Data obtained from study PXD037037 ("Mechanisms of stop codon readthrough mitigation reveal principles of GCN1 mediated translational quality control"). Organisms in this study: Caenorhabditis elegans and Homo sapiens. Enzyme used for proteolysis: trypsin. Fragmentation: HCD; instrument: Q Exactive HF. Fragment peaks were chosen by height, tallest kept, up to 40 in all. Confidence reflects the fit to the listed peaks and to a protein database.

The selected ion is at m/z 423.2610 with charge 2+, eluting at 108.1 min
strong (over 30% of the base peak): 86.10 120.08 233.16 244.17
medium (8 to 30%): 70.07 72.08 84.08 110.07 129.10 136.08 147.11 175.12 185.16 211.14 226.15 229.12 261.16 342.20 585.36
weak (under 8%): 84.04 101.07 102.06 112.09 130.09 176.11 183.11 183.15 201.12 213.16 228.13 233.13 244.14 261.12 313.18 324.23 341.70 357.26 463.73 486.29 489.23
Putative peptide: FIVEIPK, 99%
Modifications: none; Molecular formula: C42H68N8O10; Monoisotopic mass: 844.5058 Da; Precursor error: +1.9 ppm; Intensity explained: 86%; Bond coverage: 4 of 6; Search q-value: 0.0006; Protein's organism: Caenorhabditis elegans; Order not fixed by the main ion series: F1-I2, E4-I5
Assignments: 86.10 imm L/I | 120.08 imm F | 244.17 y2 | 233.16 a2 | 70.07 imm P | 72.08 imm V | 147.11 y1 | 585.36 y5 | 229.12 int VE | 129.10 y1-H2O | 226.15 y2-H2O | 84.08 imm K-NH3 | 342.20 int IVE | 261.16 b2 | 185.16 int IV-CO | 211.14 int IP | 183.15 int IP-CO | 201.12 int VE-CO | 213.16 int IV | 130.09 y1-NH3 | 84.04 imm E-H2O | 486.29 y4 | 102.06 imm E